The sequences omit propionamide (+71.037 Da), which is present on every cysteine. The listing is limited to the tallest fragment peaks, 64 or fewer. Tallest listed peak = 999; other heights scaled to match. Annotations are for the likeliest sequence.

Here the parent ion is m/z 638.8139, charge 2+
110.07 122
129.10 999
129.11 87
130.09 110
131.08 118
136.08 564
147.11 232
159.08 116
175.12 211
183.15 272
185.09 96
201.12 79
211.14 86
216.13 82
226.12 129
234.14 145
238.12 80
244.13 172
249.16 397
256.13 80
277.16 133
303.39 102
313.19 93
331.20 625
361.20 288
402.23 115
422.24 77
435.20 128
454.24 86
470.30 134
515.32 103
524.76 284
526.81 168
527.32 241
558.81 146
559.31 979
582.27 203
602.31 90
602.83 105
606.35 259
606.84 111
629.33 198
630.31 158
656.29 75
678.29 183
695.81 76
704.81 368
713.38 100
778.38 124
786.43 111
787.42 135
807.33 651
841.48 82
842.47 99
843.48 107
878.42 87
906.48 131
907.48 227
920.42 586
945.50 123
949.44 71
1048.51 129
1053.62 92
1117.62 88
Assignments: 175.12 y1 | 435.20 y3 | 678.29 y5 | 807.33 y6 | 920.42 y7 | 1048.51 y8 | 524.76 y8++ | 582.27 y9++ | 470.30 b4 | 201.12 a2 | 630.31 p-NH3++ | 129.11 immonium R
Top hit: IDKLEQDMER 0.99
Mods: none | Chemical formula: C52H89N15O20S | Share of listed intensity explained: 22% | Bond coverage: 7 of 9 | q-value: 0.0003 | Protein: Zinc finger CCCH domain-containing protein 15 (ZC3H15, Q8WU90) | Organism: Homo sapiens | Neutral mass: 1275.613 Da

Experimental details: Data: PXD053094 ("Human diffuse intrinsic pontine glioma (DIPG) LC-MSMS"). Sample: Homo sapiens. Conditions of this sample: material: anti-Flag immunoprecipitate from whole-cell lysate; extract: Flag affinity pull-down, SDS-PAGE gel bands. The enzyme used for digestion was trypsin. Instrument: Q Exactive HF; fragmentation: HCD.